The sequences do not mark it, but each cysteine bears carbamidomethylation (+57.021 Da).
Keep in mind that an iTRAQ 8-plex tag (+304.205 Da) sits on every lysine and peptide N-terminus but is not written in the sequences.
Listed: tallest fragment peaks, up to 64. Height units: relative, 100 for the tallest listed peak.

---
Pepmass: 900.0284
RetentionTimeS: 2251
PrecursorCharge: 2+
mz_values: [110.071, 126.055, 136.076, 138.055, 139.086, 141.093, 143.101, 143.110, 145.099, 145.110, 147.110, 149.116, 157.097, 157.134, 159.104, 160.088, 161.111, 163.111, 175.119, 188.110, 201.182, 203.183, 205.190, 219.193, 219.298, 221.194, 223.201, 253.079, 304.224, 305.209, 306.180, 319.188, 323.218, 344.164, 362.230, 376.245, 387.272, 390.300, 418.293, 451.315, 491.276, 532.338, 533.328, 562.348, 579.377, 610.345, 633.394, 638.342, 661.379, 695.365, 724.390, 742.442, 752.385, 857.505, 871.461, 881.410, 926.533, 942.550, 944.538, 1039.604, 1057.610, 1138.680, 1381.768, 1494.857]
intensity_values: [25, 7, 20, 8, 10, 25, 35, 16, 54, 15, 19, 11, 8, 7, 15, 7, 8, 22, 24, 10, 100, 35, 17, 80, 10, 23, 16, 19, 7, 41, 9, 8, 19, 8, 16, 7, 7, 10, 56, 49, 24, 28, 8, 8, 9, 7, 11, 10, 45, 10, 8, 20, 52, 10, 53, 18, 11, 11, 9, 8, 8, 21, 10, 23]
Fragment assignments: y(1)+ +K 451.315 | y(2)+ +Q 579.377 | y(3)+ +Y 742.442 | y(5)+ +SI 942.550 | y(7)+ +PV 1138.680 | y(9)+ +NE 1381.768 | b(1)+ +L 418.293 | b(2)+ +N 532.338 | b(3)+ +E 661.379 | b(5)+ +PV 857.505 | b(6)+ +S 944.538 | b(7)+ +I 1057.610 | y(2)-NH3+ 562.348 | b(6)-H2O+ 926.533 | b(7)-H2O+ 1039.604 | a(1)+ 390.300 | a(3)+ 633.394 | immonium Y 136.076
Top candidate: LNEPVSIYQK
P(correct): 99%
Mods: only the fixed ones; Molecular formula: C68[13C]14H135N19[15N]2O23; Calculated mass: 1798.0450 Da; Bond coverage: 8 of 9; Protein: Putative G-protein coupled receptor Mth2-like isoform X1 (C7M84_014971, A0A3R7MPS9); Protein's organism: Penaeus vannamei; Precursor neutral mass: 1798.042 Da

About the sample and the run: Biological source: Penaeus vannamei. Sample details: material: hepatopancreas; treatment: white spot syndrome virus infection; time: 12 h post infection. Enzymatic digestion was performed using trypsin. MS instrument: Q Exactive HF.